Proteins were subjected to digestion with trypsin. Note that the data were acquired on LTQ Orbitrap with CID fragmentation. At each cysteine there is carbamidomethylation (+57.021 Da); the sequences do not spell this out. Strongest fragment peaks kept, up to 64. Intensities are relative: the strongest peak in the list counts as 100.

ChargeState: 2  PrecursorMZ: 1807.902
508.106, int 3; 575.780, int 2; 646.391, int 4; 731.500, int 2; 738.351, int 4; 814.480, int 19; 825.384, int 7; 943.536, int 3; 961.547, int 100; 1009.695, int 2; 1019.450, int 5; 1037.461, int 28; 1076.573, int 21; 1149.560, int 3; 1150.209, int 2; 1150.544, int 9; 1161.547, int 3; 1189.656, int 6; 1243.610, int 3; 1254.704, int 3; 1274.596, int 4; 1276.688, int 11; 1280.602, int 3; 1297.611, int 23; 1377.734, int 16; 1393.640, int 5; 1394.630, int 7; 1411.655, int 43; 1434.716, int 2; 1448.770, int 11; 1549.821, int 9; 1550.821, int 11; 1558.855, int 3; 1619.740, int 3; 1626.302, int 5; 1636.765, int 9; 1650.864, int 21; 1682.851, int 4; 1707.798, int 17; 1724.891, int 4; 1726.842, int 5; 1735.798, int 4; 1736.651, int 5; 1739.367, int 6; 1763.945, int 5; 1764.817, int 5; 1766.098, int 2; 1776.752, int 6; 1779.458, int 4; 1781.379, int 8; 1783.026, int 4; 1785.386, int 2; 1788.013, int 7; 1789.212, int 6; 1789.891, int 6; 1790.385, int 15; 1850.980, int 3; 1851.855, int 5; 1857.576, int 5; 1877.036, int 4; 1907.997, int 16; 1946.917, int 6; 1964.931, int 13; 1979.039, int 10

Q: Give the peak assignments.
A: y5+ at 646.391 | b7+ at 738.351 | y7+ at 814.480 | b8+ at 825.384 | y8-H2O+ at 943.536 | y8+ at 961.547 | b10-H2O+ at 1019.450 | b10+ at 1037.461 | y9+ at 1076.573 | b11+ at 1150.544 | b23-NH3++ at 1161.547 | y10+ at 1189.656 | y11+ at 1276.688 | b12+ at 1297.611 | y12+ at 1377.734 | b13-H2O+ at 1393.640 | b13-NH3+ at 1394.630 | b13+ at 1411.655 | y13+ at 1448.770 | y14+ at 1549.821 | y14+ iso1 at 1550.821 | b15-NH3+ at 1619.740 | b15+ at 1636.765 | y15+ at 1650.864 | b16+ at 1707.798 | y33++ at 1739.367 | y16+ at 1763.945 | b17+ at 1764.817 | y17+ at 1850.980 | b18+ at 1851.855 | y18+ at 1907.997 | b19-H2O+ at 1946.917 | b19+ at 1964.931 | y19+ at 1979.039

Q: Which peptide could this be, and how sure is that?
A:
1. HNIGQTSSPDIFNPQAGSITTATSLDFPALSWLK | 0.99

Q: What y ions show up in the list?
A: y5, y7, y8, y9, y10, y11, y12, y13, y14, y15, y16, y17, y18, y19 and y33.

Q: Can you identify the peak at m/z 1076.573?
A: The m/z 1076.573 peak is y9+, meaning the last 9 residues (DFPALSWLK), charge 1+.

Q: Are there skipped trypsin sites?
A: Count: 0.

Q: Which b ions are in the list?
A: b7, b8, b10, b11, b12, b13, b15, b16, b17, b18 and b19.